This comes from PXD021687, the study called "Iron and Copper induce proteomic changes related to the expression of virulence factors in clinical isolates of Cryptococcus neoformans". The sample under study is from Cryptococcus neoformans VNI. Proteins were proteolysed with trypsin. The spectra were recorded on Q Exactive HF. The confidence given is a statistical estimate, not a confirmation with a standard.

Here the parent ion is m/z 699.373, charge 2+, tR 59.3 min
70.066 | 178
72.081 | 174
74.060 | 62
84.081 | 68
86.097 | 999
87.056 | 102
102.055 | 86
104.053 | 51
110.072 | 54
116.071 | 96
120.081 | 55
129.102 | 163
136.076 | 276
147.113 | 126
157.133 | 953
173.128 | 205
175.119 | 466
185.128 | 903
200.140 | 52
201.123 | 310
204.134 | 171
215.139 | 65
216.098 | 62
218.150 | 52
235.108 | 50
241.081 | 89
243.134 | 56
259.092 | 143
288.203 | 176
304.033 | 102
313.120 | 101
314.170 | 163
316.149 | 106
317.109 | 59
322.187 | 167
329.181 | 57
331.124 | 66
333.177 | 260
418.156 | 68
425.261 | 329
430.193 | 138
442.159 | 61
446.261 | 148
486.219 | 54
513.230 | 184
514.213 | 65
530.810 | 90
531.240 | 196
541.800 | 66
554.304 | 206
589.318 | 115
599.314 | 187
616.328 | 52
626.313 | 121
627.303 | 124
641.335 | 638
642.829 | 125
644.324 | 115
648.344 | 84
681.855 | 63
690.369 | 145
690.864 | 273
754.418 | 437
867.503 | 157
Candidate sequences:
1) LSDNTLLSEHLR (secure, 99%)
Calculated monoisotopic mass: 1396.7310 Da
Share of listed intensity explained: 56%
Cleavages seen: 11 of 11
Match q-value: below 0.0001
Organism: Cryptococcus neoformans
Precursor neutral mass: 1396.731 Da
Order not shown by the fragments: none
Fragment annotation: 74.06: imm(T); 86.10: imm(L/I); 87.06: imm(N); 102.06: imm(E); 110.07: imm(H); 173.13: a2; 175.12: y1; 201.12: b2; 215.14: int(TL); 216.10: int(NT); 288.20: y2; 316.15: b3; 317.11: int(SDN); 329.18: int(NTL); 331.12: int(DNT); 418.16: int(SDNT); 425.26: y3; 430.19: b4; 513.23: b5-H2O; 514.21: b5-NH3; 531.24: b5; 541.80: y9²⁺; 554.30: y4; 599.31: y10²⁺; 616.33: a6; 626.31: b6-H2O; 627.30: b6-NH3; 641.34: y5; 642.83: y11²⁺; 644.32: b6; 690.37: precursor-H2O²⁺; 690.86: precursor-NH3²⁺; 754.42: y6; 867.50: y7